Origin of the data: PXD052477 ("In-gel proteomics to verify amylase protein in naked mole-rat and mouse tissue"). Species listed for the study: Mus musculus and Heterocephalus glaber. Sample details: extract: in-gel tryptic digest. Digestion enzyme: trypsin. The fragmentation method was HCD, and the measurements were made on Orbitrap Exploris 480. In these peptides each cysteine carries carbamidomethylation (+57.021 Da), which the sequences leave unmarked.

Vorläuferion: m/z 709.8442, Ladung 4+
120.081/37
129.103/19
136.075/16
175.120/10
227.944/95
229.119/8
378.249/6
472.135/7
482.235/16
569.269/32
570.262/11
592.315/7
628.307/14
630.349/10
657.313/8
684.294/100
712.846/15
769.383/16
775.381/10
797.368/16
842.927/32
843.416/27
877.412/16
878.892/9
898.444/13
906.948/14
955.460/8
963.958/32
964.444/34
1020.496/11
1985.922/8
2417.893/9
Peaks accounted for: 684.29: y6+; 120.08: immonium F; 963.96: b17++; 842.93: y15++; 569.27: y5+; 482.24: y4+; 769.38: y14++; 797.37: y7+; 877.41: b8+; 136.08: immonium Y; 712.85: y13++; 906.95: y16++; 898.44: y16-NH3++; 1020.50: b18++; 175.12: y1+; 229.12: internal DI; 657.31: b6+
Putative peptide: GIKDQDGYFQFLGRADDIIN[+0.9840]SSGYR
P(correct): 99%
Other possibilities: nothing close
Modified residues: deamidation on N20; Precursor error: +0.5 ppm; Intensity explained: 59%; Cleavages seen: 12 of 24; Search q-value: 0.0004; Taxon: Heterocephalus glaber; Observed mass: 2835.348 Da